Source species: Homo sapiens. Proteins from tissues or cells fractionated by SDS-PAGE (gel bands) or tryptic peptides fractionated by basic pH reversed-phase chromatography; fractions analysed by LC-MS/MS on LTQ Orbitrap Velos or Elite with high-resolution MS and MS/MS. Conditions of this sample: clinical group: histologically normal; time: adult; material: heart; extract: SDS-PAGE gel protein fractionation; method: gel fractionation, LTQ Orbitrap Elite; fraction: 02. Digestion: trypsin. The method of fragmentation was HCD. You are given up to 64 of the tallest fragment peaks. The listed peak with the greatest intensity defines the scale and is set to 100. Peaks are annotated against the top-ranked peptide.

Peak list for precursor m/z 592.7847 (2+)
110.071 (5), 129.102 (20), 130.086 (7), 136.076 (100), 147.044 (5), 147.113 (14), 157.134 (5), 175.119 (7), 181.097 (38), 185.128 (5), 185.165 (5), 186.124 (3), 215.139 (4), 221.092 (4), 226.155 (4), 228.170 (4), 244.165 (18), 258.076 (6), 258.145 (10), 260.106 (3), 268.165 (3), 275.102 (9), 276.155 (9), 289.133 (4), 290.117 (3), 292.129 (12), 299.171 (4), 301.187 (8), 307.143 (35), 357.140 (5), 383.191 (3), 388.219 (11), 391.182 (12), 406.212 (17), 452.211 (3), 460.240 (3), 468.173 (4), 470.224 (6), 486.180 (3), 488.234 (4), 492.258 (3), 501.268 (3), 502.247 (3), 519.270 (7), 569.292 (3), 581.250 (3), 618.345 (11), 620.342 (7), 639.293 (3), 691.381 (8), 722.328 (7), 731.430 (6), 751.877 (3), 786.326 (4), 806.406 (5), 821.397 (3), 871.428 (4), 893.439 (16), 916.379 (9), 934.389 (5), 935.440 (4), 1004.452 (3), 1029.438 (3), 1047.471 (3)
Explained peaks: {"129.102": "y1-18", "130.086": "y1-17", "136.076": "imm. Y", "147.113": "y1", "215.139": "internal TL", "260.106": "internal VC[Carbamidomethyl]", "275.102": "b2-17", "289.133": "y2-18", "290.117": "y2-17", "292.129": "b2", "307.143": "y2", "406.212": "y3", "502.247": "y9-18^2", "620.342": "y5", "691.381": "y6", "806.406": "y7", "893.439": "y8"}
First choice: YQSN[Deamidated]ATLVC[Carbamidomethyl]K
Conf.: 0.99
Molecular formula: C50H81N13O18S
Calculated mass: 1183.5543 Da
Error: +0.4 ppm
Share of listed intensity explained: 49%
Backbone bonds with an ion: 7 of 9
Protein: Titin (TTN, Q8WZ42)
Protein positions: 31868-31877
Measured neutral mass: 1183.555 Da
Order not fixed by the main ion series: Y1-Q2, T6-L7